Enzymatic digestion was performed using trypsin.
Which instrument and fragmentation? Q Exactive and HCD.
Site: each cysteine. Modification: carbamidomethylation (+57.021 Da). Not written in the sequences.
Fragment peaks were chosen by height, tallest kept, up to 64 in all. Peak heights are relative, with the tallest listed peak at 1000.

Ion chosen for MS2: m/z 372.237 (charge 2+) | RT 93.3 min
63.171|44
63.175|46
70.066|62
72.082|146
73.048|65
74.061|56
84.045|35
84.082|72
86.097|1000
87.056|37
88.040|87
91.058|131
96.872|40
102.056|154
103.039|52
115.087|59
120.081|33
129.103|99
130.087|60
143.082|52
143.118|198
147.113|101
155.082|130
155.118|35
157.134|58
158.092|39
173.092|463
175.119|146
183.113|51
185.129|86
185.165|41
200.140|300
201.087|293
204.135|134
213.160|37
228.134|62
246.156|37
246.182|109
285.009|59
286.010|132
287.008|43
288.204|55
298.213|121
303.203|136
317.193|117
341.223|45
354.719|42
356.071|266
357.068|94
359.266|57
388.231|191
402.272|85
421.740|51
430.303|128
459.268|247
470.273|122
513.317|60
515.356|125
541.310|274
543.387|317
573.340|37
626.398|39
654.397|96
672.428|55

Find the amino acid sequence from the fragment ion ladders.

Precursor record: m/z 372.237 | charge 2+ | neutral mass 742.459 Da.

Take water plus a proton (19.018) as the start and read the y series from the C-terminus:
y1 147.113: +128.095 = K
y2 246.182: +99.069 = V
y3 359.266: +113.084 = L/I
y4 430.303: +71.037 = A
y5 543.387: +113.084 = L/I
y6 672.428: +129.041 = E
Delta (MH+ - last y): 71.04 = A

The matched peptide reads AELALVK and has a calculated mass of 742.459 Da. Note that the steps do not separate L from I.

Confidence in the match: confident, 99%
Fragment annotation: 72.082: Imm-V | 84.045: Imm-E-H2O | 84.082: Imm-K-NH3 | 86.097: Imm-L/I | 102.056: Imm-E | 129.103: y1-H2O | 130.087: y1-NH3 | 147.113: y1 | 173.092: a2 | 201.087: b2 | 246.182: y2 | 298.213: int(LAL) | 359.266: y3 | 430.303: y4 | 543.387: y5 | 672.428: y6